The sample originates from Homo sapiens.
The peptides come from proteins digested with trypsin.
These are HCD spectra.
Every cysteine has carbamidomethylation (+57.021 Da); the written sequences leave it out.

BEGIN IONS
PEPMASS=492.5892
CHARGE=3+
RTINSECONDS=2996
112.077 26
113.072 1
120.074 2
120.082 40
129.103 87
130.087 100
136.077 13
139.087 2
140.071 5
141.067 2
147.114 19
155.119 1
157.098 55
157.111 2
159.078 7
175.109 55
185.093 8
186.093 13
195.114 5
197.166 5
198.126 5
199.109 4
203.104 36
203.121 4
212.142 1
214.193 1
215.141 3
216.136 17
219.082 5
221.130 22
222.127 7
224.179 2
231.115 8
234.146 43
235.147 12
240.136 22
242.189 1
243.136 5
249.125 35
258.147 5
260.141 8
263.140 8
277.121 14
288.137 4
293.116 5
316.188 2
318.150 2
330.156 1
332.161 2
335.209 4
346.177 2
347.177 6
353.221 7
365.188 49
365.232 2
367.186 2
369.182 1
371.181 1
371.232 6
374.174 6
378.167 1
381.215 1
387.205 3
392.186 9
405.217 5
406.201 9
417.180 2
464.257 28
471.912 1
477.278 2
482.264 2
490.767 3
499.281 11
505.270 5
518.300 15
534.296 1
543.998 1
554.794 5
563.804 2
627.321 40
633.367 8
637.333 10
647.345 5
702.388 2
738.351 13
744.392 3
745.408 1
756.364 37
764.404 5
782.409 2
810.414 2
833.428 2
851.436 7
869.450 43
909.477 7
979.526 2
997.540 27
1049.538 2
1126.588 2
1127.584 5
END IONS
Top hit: TTFEKLEYVMSK
Certainty: very high, 99%
Formula: C67H106N14O21S | Error: +5.4 ppm | Explained intensity: 80% | Cleavages seen: 10 of 11 | Precursor neutral mass: 1474.746 Da
Interpreted peaks:
| m/z | ion |
|---|---|
| 120.082 | F immonium |
| 129.103 | y1-H2O+ |
| 130.087 | y1-NH3+ |
| 136.077 | Y immonium |
| 147.114 | y1+ |
| 175.109 | a2+ |
| 185.093 | b2-H2O+ |
| 203.104 | b2+ |
| 214.193 | internal-KL-CO |
| 215.141 | internal-LE-CO |
| 216.136 | y2-H2O+ |
| 219.082 | internal-MS |
| 221.130 | internal-TF-CO |
| 231.115 | internal-TF-H2O |
| 234.146 | y2+ |
| 235.147 | internal-YV-CO |
| 240.136 | internal-EK-H2O |
| 242.189 | internal-KL |
| 243.136 | internal-LE |
| 249.125 | internal-TF |
| 258.147 | internal-EK |
| 263.140 | internal-YV |
| 277.121 | internal-FE |
| 293.116 | internal-EY |
| 318.150 | internal-VMS |
| 332.161 | b3-H2O+ |
| 347.177 | y3-H2O+ |
| 353.221 | internal-EKL-H2O |
| 365.188 | y3+ |
| 371.232 | internal-EKL |
| 374.174 | internal-EYV-H2O |
| 378.167 | internal-TFE |
| 387.205 | internal-FEK-H2O |
| 392.186 | internal-EYV |
| 405.217 | internal-FEK |
| 406.201 | internal-LEY |
| 464.257 | y4+ |
| 490.767 | y8-NH3++ |
| 499.281 | y8++ |
| 505.270 | internal-LEYV |
| 518.300 | internal-FEKL |
| 534.296 | internal-KLEY |
| 554.794 | y9-H2O++ |
| 563.804 | y9++ |
| 627.321 | y5+ |
| 637.333 | y10++ |
| 702.388 | b6-H2O+ |
| 738.351 | y6-H2O+ |
| 756.364 | y6+ |
| 851.436 | y7-H2O+ |
| 869.450 | y7+ |
| 979.526 | y8-H2O+ |
| 997.540 | y8+ |
| 1126.588 | y9+ |